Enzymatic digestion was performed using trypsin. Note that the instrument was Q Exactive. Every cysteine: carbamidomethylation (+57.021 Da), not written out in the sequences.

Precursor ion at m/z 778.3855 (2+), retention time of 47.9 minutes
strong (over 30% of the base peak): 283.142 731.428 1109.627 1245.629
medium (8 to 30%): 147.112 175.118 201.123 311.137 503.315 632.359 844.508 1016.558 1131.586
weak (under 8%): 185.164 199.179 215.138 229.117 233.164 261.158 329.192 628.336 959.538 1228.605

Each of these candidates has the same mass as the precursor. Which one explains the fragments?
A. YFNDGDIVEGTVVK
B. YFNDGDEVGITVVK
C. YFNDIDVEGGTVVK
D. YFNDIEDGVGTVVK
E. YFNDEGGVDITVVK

Candidate A, YFNDGDIVEGTVVK. Matched ions (b and y): 10 for A, 7 for B, 6 for C, 6 for D and 5 for E.

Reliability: almost certain
Peak assignments:
147.112,y1
503.315,y5
632.359,y6
731.428,y7
844.508,y8
959.538,y9
1016.558,y10
1131.586,y11
1245.629,y12
311.137,b2
1228.605,y12-NH3
283.142,a2
201.123,int TV
229.117,int DI